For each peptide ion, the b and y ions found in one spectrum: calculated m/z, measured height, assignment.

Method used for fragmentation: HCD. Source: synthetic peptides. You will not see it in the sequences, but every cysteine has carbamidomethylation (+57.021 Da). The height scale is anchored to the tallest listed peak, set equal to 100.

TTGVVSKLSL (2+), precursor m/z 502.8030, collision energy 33
BEGIN PEAKS
132.102 = 27 <y1>
203.103 = 100 <b2>
219.134 = 32 <y2>
260.124 = 43 <b3>
323.710 = 3 <y6^2>
332.218 = 6 <y3>
359.193 = 24 <b4>
373.245 = 2 <y7^2>
458.261 = 4 <b5>
460.313 = 37 <y4>
545.293 = 2 <b6>
547.345 = 95 <y5>
646.413 = 98 <y6>
673.388 = 3 <b7>
745.482 = 15 <y7>
786.472 = 9 <b8>
802.503 = 71 <y8>
873.504 = 5 <b9>
903.551 = 6 <y9>
END PEAKS

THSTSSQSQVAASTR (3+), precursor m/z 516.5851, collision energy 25
BEGIN PEAKS
363.199 = 16 <y3>
365.162 = 12 <b7^2>
408.678 = 13 <b8^2>
434.236 = 34 <y4>
472.707 = 22 <b9^2>
505.273 = 100 <y5>
514.226 = 8 <b5>
522.241 = 14 <b10^2>
601.258 = 12 <b6>
604.341 = 53 <y6>
729.316 = 24 <b7>
732.400 = 8 <y7>
819.432 = 9 <y8>
944.407 = 25 <b9>
END PEAKS

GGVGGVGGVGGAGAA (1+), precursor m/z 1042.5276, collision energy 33
BEGIN PEAKS
161.092 = 10 <y2>
214.119 = 37 <b3>
218.114 = 10 <y3>
271.140 = 65 <b4>
289.151 = 13 <y4>
328.162 = 100 <b5>
346.172 = 16 <y5>
403.194 = 52 <y6>
427.230 = 81 <b6>
484.251 = 28 <b7>
502.262 = 31 <y7>
541.273 = 59 <b8>
559.283 = 21 <y8>
616.305 = 57 <y9>
640.341 = 21 <b9>
697.363 = 12 <b10>
754.384 = 14 <b11>
825.421 = 13 <b12>
829.416 = 13 <y12>
882.443 = 14 <b13>
END PEAKS

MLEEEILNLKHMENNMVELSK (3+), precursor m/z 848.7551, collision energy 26
BEGIN PEAKS
147.113 = 46 <y1>
234.145 = 12 <y2>
245.132 = 51 <b2>
374.174 = 12 <b3>
476.271 = 12 <y4>
632.260 = 13 <b5>
666.308 = 26 <y11^2>
730.355 = 22 <y12^2>
786.897 = 10 <y13^2>
820.423 = 20 <y7>
843.919 = 37 <y14^2>
900.461 = 37 <y15^2>
934.466 = 11 <y8>
957.003 = 23 <y16^2>
1021.524 = 18 <y17^2>
1063.509 = 18 <y9>
1086.045 = 48 <y18^2>
1150.567 = 100 <y19^2>
1194.549 = 12 <y10>
1207.109 = 32 <y20^2>
1331.608 = 18 <y11>
END PEAKS